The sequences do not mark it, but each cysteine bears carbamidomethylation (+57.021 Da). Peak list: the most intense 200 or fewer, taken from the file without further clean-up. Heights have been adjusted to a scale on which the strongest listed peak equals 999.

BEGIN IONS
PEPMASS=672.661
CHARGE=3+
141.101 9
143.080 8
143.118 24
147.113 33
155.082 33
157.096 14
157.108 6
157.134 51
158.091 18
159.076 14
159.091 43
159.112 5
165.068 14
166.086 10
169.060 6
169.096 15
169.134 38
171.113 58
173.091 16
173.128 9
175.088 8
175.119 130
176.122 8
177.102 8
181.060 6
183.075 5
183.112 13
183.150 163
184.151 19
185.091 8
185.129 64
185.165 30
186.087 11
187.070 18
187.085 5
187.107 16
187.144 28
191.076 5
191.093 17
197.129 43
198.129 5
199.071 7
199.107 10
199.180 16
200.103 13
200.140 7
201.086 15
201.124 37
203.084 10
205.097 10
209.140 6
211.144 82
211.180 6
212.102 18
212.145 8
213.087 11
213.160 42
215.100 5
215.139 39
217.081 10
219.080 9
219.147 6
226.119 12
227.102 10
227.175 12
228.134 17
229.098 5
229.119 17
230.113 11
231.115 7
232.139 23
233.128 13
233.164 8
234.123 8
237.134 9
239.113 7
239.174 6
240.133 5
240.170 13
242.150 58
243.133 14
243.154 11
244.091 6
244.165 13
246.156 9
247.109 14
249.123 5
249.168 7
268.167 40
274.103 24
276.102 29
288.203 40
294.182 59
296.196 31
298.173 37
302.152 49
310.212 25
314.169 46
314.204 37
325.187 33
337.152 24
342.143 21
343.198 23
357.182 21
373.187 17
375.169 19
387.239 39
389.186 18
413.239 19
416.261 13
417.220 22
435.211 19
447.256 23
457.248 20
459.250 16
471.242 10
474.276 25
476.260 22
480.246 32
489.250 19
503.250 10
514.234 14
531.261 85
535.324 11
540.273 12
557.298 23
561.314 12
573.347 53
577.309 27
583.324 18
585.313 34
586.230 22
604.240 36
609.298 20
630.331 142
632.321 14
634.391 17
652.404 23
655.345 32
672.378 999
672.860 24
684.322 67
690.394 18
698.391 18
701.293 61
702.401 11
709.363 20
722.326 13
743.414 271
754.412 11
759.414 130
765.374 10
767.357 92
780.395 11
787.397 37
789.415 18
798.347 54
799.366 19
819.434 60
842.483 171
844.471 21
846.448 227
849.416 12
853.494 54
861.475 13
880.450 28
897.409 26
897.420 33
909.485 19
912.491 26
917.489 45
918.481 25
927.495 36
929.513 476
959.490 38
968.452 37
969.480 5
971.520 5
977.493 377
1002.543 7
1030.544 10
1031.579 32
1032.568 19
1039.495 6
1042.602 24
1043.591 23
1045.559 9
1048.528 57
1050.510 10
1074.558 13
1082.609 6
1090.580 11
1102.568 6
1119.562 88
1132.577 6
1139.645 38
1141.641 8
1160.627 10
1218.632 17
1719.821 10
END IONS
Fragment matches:
mz,ion
175.119,y(1)
288.203,y(2)
573.347,y(4)
702.401,y(5)
759.414,y(6)
846.448,y(7)
977.493,y(8)
489.250,y(8) 2+
1048.528,y(9)
1119.562,y(10)
1218.632,y(11)
357.182,b(3)
604.240,b(5)
701.293,b(6)
798.347,b(7)
897.409,b(8)
968.452,b(9)
1039.495,b(10)
157.108,y(1)-H2O
158.091,y(1)-NH3
480.246,y(8)-H2O 2+
586.230,b(5)-H2O
230.113,a(2)
242.150,int VAA
268.167,int PVA
274.103,int SGE
276.102,int MSG
294.182,int PPV
159.091,imm(W)
176.122,y(1) 13C
243.154,int VAA 13C
Putative IDs:
1) QEVCSPPVAAMSGEWVLR	0.99
Elemental formula: C87H138N24O27S2
Precursor neutral mass: 2014.961 Da
Residues the ladder does not order: Q1-V3, C4-S5, W15-V16

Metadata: The specimen is from Streptomyces rimosus subsp. rimosus. The sample: material: cells. Digestion of the proteins employed trypsin. Source instrument: Q Exactive HF. Where isotope peaks gave a fragment's charge, it was converted to its singly charged m/z.